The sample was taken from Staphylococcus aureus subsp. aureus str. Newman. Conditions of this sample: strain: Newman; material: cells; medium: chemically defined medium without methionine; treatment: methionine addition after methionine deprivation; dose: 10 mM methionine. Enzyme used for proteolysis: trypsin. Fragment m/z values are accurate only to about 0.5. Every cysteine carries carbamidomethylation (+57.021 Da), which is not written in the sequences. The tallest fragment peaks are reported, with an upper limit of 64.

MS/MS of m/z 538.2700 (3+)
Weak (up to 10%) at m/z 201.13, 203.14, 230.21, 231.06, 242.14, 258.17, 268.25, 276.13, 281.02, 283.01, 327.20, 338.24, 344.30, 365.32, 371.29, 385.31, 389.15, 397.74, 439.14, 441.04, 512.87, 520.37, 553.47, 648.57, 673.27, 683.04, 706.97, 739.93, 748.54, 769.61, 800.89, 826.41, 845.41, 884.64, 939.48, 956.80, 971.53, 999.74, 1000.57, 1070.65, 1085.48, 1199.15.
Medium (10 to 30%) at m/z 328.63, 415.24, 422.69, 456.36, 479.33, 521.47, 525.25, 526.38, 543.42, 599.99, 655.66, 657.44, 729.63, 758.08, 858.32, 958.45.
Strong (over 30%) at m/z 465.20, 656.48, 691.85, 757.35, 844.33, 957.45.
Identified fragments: 268.25 is y2+ +IK(+8), 415.24 is y3+ +F, 543.42 is y4+ +Q, 656.48 is y5+ +I, 769.61 is y6+ +I, 385.31 is y6++, 884.64 is y7+ +D, 999.74 is y8+ +D, 691.85 is y11++ +DHM, 757.35 is y12++ +M, 231.06 is b2+ +VM, 242.14 is b4++ +DH, 365.32 is b6++ +MD, 844.33 is b7+ +D, 422.69 is b7++, 957.45 is b8+ +I, 479.33 is b8++, 1070.65 is b9+ +I, 599.99 is b10++ +Q, 673.27 is b11++ +F, 526.38 is y4-NH3+, 683.04 is y11-H2O++, 748.54 is y12-H2O++, 465.20 is b4-H2O+, 826.41 is b7-H2O+, 939.48 is b8-H2O+, 203.14 is a2+, 657.44 is y5+ iso1, 845.41 is b7+ iso1, 958.45 is b8+ iso1, 1000.57 is y8+ iso1
Likeliest peptide: VMDHMDDIIQFIK(+8) (99%)
Formula: C65[13C]6H113N15[15N]2O21S2 | Precursor error: +0.1 ppm | Explained intensity: 73% | Bonds covered: 10 of 12 | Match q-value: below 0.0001 | Source protein: Cysteine--tRNA ligase (cysS, A6QEI2) | Organism: Staphylococcus aureus | Measured neutral mass: 1611.788 Da | Order not shown by the fragments: D3-H4, I12-K13